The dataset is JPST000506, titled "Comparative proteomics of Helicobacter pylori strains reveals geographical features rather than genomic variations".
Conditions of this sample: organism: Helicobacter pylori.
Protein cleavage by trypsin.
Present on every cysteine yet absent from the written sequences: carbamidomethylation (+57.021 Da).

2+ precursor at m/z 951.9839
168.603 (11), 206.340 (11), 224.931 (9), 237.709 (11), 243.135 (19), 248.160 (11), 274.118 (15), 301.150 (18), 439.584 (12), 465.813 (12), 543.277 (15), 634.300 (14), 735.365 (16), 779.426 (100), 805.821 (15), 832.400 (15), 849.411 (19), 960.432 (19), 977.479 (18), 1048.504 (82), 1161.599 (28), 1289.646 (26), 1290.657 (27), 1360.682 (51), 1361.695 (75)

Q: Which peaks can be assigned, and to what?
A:
1048.504 y11
1361.695 y14 isotope
1360.682 y14
1161.599 y12
1290.657 y13 isotope
1289.646 y13
243.135 b2
849.411 y9
960.432 y10-NH3
301.150 internal-SNV
977.479 y10
735.365 y8
543.277 b5
248.160 y2

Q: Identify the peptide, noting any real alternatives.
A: LESNVAQIAQNGTANGSTK
Confidence: high
Next best: none close

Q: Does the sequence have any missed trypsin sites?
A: No missed sites.

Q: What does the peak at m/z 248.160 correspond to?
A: The peak at m/z 248.160 belongs to y2, i.e. the last 2 residues (TK), charge 1+.

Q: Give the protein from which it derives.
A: Flagellar hook-associated protein FlgL (flgL, A0A438ZPH2, Helicobacter pylori), residues 511 to 529.